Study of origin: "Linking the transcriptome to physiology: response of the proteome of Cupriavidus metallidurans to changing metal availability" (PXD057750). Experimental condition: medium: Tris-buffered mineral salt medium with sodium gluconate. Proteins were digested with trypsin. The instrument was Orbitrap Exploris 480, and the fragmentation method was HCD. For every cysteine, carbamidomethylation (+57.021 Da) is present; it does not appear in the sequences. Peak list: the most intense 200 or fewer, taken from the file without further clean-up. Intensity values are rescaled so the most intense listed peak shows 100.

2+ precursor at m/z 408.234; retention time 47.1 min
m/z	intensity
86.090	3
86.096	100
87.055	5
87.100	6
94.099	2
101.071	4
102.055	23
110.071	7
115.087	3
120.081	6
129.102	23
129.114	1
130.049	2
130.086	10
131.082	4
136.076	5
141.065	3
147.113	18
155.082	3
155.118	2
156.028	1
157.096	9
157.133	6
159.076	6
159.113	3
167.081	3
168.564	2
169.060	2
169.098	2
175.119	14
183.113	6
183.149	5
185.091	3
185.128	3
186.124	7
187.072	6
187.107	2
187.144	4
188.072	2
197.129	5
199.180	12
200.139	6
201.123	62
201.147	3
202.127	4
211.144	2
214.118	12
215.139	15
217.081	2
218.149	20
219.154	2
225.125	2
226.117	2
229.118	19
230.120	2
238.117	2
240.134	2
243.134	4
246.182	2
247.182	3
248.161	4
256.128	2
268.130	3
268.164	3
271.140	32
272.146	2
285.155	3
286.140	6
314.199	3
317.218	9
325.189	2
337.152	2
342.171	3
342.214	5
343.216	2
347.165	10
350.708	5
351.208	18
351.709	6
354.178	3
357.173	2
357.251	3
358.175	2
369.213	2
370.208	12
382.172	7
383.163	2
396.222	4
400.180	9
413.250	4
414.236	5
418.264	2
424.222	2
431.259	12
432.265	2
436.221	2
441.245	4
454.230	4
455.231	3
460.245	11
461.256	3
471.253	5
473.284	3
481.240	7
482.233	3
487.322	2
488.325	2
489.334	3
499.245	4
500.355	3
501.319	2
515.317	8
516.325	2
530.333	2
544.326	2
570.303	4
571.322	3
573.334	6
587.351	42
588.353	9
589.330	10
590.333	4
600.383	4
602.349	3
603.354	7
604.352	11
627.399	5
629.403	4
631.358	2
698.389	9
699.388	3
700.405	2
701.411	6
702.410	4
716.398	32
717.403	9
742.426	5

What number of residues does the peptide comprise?
It contains 8 residues.

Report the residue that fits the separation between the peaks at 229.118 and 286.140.
Between the peaks lies a gap of 57.022, matching glycine (G), for which the residue mass is 57.021.

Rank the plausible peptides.
VEGVNVAK, 99%

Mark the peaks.
87.055 is imm N, 102.055 is imm E, 129.102 is y1-H2O, 130.086 is y1-NH3, 147.113 is y1, 200.139 is y2-H2O, 201.123 is a2, 202.127 is a2 13C, 218.149 is y2, 219.154 is y2 13C, 229.118 is b2, 230.120 is b2 13C, 268.130 is b3-H2O, 271.140 is GVN internal, 272.146 is GVN internal 13C, 285.155 is NVA internal, 286.140 is b3, 317.218 is y3, 370.208 is GVNV internal, 400.180 is EGVN internal, 413.250 is y4-H2O, 414.236 is y4-NH3, 431.259 is y4, 432.265 is y4 13C, 471.253 is a5, 481.240 is b5-H2O, 499.245 is b5, 530.333 is y5, 587.351 is y6, 588.353 is y6 13C, 698.389 is y7-H2O, 699.388 is y7-H2O 13C, 716.398 is y7, 717.403 is y7 13C

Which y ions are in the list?
y1, y2, y3, y4, y5, y6 and y7.

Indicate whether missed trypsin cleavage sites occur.
There are none.